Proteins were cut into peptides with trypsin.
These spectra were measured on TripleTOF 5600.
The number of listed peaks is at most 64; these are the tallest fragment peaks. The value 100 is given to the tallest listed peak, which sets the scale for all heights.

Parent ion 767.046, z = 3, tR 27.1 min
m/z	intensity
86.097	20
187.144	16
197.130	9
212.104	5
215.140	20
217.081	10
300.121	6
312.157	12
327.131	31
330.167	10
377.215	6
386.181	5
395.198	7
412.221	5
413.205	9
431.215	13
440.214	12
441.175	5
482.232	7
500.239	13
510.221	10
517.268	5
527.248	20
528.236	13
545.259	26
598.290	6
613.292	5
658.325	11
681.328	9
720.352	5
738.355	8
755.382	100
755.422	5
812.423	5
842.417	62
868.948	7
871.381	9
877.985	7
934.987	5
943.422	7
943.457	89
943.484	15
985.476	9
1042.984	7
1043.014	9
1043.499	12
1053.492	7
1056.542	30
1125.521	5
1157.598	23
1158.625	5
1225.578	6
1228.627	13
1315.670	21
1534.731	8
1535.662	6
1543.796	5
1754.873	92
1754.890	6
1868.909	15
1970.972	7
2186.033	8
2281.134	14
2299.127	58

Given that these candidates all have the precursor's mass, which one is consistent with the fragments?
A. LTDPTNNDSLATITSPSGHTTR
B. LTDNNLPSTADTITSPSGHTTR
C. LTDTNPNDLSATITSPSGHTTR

C, namely LTDTNPNDLSATITSPSGHTTR. b and y ions that find a matching peak: 15 for A, 12 for B and 20 for C.

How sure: secure
What each peak is: 86.097 imm L/I, 187.144 a2, 197.130 b2-H2O, 212.104 int. NP, 215.140 b2, 217.081 int. TD, 312.157 b3-H2O, 327.131 int. PND, 330.167 b3, 377.215 y3, 413.205 b4-H2O, 431.215 b4, 440.214 int. PNDL, 441.175 int. NPND, 527.248 b5-H2O, 528.236 b5-NH3, 545.259 b5, 658.325 y6, 738.355 b7-H2O, 755.382 y7, 842.417 y8, 868.948 y17-H2O++, 871.381 b8, 943.457 y9, 985.476 y19++, 1042.984 y20++, 1053.492 b10-H2O, 1056.542 y10, 1125.521 b11-NH3, 1157.598 y11, 1225.578 b12-H2O, 1228.627 y12, 1315.670 y13, 1543.796 y15, 1754.873 y17, 1868.909 y18, 2186.033 y21, 2299.127 precursor